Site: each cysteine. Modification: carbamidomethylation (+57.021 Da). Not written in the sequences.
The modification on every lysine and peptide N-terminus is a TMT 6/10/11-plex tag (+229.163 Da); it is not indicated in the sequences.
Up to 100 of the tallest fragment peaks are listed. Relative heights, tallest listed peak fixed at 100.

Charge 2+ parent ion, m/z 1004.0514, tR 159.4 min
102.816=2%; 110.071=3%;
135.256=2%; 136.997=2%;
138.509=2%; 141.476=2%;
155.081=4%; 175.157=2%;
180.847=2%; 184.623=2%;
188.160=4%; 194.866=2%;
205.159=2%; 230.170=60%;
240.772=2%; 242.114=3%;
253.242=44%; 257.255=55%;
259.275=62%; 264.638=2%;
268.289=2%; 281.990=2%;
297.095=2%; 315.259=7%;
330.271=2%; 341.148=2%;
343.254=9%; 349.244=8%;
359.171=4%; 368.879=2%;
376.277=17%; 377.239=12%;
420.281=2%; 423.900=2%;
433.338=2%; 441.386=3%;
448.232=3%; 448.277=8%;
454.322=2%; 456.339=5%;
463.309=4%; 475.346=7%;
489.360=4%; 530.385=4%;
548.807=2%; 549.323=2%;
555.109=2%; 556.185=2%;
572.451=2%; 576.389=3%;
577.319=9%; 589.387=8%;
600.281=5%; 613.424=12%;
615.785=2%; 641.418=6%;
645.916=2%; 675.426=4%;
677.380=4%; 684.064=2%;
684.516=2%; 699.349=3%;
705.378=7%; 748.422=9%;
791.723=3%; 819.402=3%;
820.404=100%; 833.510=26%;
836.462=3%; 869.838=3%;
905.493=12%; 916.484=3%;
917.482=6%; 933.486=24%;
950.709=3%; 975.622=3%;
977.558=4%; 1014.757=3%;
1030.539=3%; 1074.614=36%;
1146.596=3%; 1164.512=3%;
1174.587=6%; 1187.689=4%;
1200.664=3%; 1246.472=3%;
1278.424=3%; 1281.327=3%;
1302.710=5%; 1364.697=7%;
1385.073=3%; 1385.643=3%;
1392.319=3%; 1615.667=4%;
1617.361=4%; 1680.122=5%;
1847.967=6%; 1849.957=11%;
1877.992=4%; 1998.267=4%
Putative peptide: FAEQDIPGSPFNVK, probability 0.99
Modifications: only the fixed ones
Molecular formula: C87[13C]8H145N19[15N]2O26
Mass error: +0.2 ppm
Explained intensity: 48%
From protein: Calponin-homology (CH) domain-containing protein (MGAL_10B092334B, A0A8B6CEG0)
Residues: 1559-1572
Measured neutral mass: 2006.088 Da
Stretches of unproven order: G8-S9, P10-F11
Ions assigned:
230.170	whole tag
242.114	internal PGS
349.244	a1
359.171	internal PFN
376.277	y1
377.239	b1
420.281	a2
448.277	b2
475.346	y2
549.323	a3
577.319	b3
589.387	y3
600.281	internal PGSPFN
677.380	a4
705.378	b4
820.404	b5
833.510	y5
905.493	a6
933.486	b6
977.558	y7
1030.539	b7
1074.614	y8
1146.596	a9
1174.587	b9
1187.689	y9
1302.710	y10

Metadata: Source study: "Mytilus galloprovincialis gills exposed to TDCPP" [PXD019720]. organism=Mytilus galloprovincialis. Experimental condition: run type: fraction series; material: gills; mixed conditions: control, solvent control (acetone) and TDCPP 10 µg/L at 7 and 28 days; extract: high pH reversed-phase peptide fraction; fraction: fraction 5. Peptides were generated by digestion with trypsin. Mass spectrometer used: LTQ Orbitrap Elite.